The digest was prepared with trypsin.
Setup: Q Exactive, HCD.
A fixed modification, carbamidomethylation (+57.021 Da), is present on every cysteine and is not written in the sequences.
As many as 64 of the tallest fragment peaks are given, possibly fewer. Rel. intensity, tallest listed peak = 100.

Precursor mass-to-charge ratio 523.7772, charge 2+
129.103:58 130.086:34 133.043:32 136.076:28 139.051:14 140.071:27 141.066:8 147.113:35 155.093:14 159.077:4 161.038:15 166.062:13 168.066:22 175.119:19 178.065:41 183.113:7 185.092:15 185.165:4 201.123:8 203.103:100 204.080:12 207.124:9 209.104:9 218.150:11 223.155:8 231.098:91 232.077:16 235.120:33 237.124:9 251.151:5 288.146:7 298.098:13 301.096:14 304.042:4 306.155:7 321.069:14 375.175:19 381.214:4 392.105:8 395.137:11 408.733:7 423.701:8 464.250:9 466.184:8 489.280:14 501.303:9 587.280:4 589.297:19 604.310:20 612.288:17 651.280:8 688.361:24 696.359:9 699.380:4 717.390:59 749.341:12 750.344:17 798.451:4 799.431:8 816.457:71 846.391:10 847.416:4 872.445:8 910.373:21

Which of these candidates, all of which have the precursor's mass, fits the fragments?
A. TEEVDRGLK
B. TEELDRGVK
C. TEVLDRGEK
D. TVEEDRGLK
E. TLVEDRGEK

C
b and y ions with a match: 4 for A, 4 for B, 7 for C, 3 for D and 3 for E.

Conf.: 99%
Annotation: 147.113 -> y1, 489.280 -> y4, 604.310 -> y5, 717.390 -> y6, 816.457 -> y7, 408.733 -> y7²⁺, 231.098 -> b2, 129.103 -> y1-H2O, 130.086 -> y1-NH3, 587.280 -> y5-NH3, 699.380 -> y6-H2O, 798.451 -> y7-H2O, 799.431 -> y7-NH3, 464.250 -> y8-H2O²⁺, 203.103 -> a2